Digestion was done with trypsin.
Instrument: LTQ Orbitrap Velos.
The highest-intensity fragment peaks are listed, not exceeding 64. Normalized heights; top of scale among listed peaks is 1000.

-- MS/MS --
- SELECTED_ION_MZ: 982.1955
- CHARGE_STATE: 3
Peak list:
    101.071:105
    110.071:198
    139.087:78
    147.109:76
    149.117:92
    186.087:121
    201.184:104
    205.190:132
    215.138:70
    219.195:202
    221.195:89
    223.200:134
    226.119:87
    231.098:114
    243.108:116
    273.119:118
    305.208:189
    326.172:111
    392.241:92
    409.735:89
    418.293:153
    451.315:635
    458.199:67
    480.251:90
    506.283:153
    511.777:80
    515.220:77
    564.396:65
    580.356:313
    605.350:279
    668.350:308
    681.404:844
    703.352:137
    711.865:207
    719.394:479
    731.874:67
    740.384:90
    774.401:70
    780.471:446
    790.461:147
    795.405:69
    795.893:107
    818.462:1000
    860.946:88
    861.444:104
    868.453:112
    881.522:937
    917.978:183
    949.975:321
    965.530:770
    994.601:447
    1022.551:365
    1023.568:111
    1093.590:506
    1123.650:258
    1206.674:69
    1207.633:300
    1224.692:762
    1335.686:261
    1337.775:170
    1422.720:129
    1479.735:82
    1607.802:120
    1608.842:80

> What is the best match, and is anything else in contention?
[+304.2054]-SNVNVFGANQSGQITEITVTEK[+304.2054]
Match probability: 99%

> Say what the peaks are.
  101.071 immonium Q
  186.087 int. AN
  215.138 int. IT
  231.098 int. TE
  243.108 int. NQ
  273.119 int. QSG
  305.208 cleaved tag
  392.241 b1
  451.315 y1
  506.283 b2
  580.356 y2
  605.350 b3
  681.404 y3
  719.394 b4
  780.471 y4
  818.462 b5
  881.522 y5
  917.978 y14-NH3 2+
  965.530 b6
  994.601 y6
  1022.551 b7
  1093.590 b8
  1123.650 y7
  1206.674 y8-H2O
  1207.633 b9
  1224.692 y8
  1335.686 b10
  1337.775 y9
  1422.720 b11
  1479.735 b12
  1607.802 b13

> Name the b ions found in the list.
b1, b2, b3, b4, b5, b6, b7, b8, b9, b10, b11, b12 and b13.

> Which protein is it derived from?
Cytochrome f (petA, A0T0C9), residues 196 to 217.

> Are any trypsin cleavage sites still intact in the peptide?
No, none.